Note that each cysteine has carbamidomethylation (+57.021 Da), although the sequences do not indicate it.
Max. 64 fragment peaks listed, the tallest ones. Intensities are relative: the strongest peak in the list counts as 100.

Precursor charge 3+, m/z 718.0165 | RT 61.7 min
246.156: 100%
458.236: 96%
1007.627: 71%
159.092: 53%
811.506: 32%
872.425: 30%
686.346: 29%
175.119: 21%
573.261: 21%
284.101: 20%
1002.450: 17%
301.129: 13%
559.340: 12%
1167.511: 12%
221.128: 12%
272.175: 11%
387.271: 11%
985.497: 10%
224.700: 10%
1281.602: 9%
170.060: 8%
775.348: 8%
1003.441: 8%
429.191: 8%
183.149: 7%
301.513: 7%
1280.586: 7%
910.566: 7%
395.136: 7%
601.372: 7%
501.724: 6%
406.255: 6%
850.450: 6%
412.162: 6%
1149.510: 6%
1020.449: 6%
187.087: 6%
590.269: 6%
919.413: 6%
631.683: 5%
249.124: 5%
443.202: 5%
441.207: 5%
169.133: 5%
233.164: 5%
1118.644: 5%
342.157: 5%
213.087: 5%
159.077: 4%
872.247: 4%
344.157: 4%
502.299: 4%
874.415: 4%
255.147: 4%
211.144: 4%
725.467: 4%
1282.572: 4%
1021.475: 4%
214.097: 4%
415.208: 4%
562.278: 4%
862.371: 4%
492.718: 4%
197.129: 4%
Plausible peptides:
* TFGHFGQSGTFLWIDPDAR (prob. 0.99)
Modified residues: none; Matched intensity: 60%; Backbone bonds with an ion: 14 of 18; Taxon: Streptomyces peucetius
Fragment ions: 175.12 [y1], 246.16 [y2], 458.24 [y4], 573.26 [y5], 686.35 [y6], 872.43 [y7], 985.50 [y8], 249.12 [b2], 443.20 [b4], 590.27 [b5], 775.35 [b7], 862.37 [b8], 919.41 [b9], 1020.45 [b10], 1167.51 [b11], 1280.59 [b12], 344.16 [y3-NH3], 441.21 [y4-NH3], 1002.45 [b10-H2O], 1003.44 [b10-NH3], 501.72 [b10-H2O^2+], 1149.51 [b11-H2O], 221.13 [a2], 415.21 [a4], 562.28 [a5], 159.08 [int GT], 213.09 [int DP], 342.16 [int FGH], 159.09 [Imm-W]
Probable second peptide in the scan: WNQPVPLVDVLR (2+), giving 301.13 [b2], 387.27 [y3], 502.30 [y4], 811.51 [y7], 910.57 [y8], 1007.63 [y9]

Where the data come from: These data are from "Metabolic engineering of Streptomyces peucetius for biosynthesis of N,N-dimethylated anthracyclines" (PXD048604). The sample was prepared from Streptomyces peucetius subsp. caesius. Proteins were digested with trypsin. The measurements used Q Exactive HF as the mass spectrometer and HCD for fragmentation.